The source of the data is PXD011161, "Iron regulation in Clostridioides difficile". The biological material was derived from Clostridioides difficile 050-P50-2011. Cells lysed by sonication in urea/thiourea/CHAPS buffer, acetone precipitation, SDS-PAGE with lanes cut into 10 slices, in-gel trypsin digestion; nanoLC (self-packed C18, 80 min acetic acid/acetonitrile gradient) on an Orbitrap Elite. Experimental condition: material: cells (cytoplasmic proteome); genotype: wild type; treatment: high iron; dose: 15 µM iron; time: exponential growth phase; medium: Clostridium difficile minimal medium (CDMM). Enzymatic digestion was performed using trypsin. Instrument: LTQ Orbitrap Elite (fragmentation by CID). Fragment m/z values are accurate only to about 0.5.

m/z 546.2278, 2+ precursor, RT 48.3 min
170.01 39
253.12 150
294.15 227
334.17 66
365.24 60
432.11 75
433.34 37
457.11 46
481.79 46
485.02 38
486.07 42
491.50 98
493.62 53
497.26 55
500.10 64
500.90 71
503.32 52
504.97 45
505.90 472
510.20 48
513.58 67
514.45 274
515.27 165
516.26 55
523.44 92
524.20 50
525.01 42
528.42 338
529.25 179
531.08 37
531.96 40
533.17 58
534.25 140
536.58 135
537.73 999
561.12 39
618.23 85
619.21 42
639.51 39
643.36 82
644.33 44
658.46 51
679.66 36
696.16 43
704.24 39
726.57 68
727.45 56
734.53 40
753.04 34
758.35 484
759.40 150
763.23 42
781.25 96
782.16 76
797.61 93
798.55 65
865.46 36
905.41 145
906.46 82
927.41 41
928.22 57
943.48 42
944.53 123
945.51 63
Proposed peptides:
- WM[Oxidation]DEGYFK [99%]
Chemical formula: C51H66N10O15S | Precursor mass error: -1.8 ppm | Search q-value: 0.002 | Precursor neutral mass: 1090.441 Da
Assigned peaks: y2 294.15, y4 514.45, y5 643.36, y6 758.35, y7 905.41, b2 334.17, y4-NH3 497.26, b7-H2O 927.41, y5 isotope 644.33, y6 isotope 759.40, y7 isotope 906.46